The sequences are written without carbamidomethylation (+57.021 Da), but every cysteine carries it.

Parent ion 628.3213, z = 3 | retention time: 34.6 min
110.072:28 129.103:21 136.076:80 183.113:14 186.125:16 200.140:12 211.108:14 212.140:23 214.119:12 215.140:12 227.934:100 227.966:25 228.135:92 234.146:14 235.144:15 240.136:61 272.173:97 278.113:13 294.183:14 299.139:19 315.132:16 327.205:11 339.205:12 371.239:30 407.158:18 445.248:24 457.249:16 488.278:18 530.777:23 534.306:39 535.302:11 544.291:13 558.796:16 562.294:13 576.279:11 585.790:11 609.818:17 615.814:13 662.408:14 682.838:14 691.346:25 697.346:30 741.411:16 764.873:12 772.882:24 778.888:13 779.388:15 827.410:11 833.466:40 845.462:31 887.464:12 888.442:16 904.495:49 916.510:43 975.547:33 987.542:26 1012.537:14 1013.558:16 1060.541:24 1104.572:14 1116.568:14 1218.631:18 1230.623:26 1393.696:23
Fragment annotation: y2 +PR 272.173; y3 +V 371.239; y3(2+) 186.125; y4 +Y 534.306; y5 +K 662.408; y7 +GN 833.466; y8 +T[-18.0106] 916.510; y9 +A 987.542; y10 +E 1116.568; y10(2+) 558.796; y11 +N 1230.623; y11(2+) 615.814; y12 +Y 1393.696; y12(2+) 697.346; y13(2+) +Y 778.888; b2 +IN 228.135; b3 +V 327.205; b2-17 211.108; a2 200.140; int(NV) 214.119; int(YN) 278.113; int(NEA) 315.132; int(YNE) 407.158; Imm-Y 136.076; y13(2+) isotope 779.388
Leading candidate: INVYYNEAT[-18.0106]GNKYVPR
How sure: 0.90
Competing matches: none
Molecular formula: C86H127N23O25
Monoisotopic mass: 1881.9373 Da
Bond coverage: 12 of 15
Order not fixed by the main ion series: I1-N2, G10-N11, P15-R16

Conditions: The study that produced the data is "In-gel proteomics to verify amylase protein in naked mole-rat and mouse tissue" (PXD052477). The study's record names Mus musculus and Heterocephalus glaber. For digestion, trypsin was used. Run on Orbitrap Exploris 480, fragmented with HCD.